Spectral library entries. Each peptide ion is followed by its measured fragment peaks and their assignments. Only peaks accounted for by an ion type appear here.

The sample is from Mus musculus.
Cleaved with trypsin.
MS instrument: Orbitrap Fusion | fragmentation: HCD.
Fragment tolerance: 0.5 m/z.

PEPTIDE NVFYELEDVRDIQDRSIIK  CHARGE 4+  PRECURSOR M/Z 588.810
120.24|10 imm(F)
136.16|13 imm(Y)
147.20|8 y1
186.20|59 a2
214.19|18 b2
308.80|3 y5^2
361.20|5 b3
567.57|9 y14^3
664.82|27 y16^3
672.18|12 y11^2
714.12|100 y17^3
729.60|7 y12^2
794.07|11 y13^2
850.64|24 y14^2
906.16|8 y15-H2O^2
915.17|43 y15^2
996.79|20 y16^2
Estimated probability: 0.99

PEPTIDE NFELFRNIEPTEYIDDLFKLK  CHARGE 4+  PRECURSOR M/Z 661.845
120.22|20 imm(F)
129.18|17 y1-H2O
136.15|37 imm(Y)
147.10|13 y1
234.14|90 a2
245.11|13 b2-NH3
262.12|31 b2
374.16|8 b3-NH3
382.38|7 y6^2
388.38|9 y3
391.19|22 b3
494.78|27 y12^3
496.44|13 y8^2
535.38|15 y4
578.05|16 y9^2
648.62|15 y5
714.66|28 y17^3
741.64|100 y12^2
752.39|44 y18^3
789.39|21 b6-H2O
795.43|89 y19^3
806.05|9 y13^2
844.14|9 y20^3
878.50|63 y7
879.50|27 y7 13C
921.46|6 b7
991.60|26 y8
992.59|16 y8 13C
1017.55|5 b8-NH3
1154.60|23 y9
1155.69|15 y9 13C
1163.55|16 b9
1164.64|10 b9 13C
1283.74|9 y10
1284.66|8 y10 13C
1384.73|5 y11
1385.73|5 y11 13C
1481.76|7 y12
1482.72|5 y12 13C
1490.69|1 b12
Estimated probability: 0.99